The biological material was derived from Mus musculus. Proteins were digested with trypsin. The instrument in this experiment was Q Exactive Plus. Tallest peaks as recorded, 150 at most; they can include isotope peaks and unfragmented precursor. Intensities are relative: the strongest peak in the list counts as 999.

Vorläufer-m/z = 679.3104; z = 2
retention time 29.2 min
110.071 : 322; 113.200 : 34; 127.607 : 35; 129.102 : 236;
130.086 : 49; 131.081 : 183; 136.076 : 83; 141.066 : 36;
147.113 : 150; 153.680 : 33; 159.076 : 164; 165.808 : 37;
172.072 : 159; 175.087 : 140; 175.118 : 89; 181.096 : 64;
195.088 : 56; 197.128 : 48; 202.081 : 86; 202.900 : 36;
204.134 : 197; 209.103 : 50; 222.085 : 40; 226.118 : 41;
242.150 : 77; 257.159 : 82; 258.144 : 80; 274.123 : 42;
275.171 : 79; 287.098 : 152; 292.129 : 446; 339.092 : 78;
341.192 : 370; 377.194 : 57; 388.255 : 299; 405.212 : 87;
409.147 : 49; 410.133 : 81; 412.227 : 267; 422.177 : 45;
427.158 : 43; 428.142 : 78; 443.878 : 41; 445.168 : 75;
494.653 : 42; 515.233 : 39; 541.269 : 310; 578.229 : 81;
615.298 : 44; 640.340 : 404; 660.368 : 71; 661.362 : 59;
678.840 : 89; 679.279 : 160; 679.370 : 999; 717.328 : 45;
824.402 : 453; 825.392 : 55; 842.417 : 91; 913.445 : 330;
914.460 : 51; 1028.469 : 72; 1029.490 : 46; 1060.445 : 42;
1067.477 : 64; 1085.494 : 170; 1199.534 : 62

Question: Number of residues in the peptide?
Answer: Residues: 13.

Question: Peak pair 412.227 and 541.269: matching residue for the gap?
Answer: A difference of 129.042 is observed; it matches glutamate (E), residue mass 129.043.

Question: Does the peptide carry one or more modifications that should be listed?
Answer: Yes. To report: oxidation on W7.

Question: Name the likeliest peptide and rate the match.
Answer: ASNGDAW(+15.99)VEAHGK (probable)

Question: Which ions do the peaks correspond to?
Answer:
  147.11 y1
  204.13 y2
  341.19 y3
  412.23 y4
  541.27 y5
  640.34 y6
  842.42 y7
  913.45 y8
  1028.47 y9
  1085.49 y10
  1199.53 y11
  159.08 b2
  445.17 b5
  129.10 y1-H2O
  130.09 y1-NH3
  824.40 y7-H2O
  825.39 y7-NH3
  1067.48 y10-H2O
  141.07 b2-H2O
  427.16 b5-H2O
  428.14 b5-NH3
  131.08 a2
  172.07 internal-NG
  195.09 internal-HG
  202.08 internal-SN
  209.10 internal-AH
  287.10 internal-NGD
  110.07 immonium H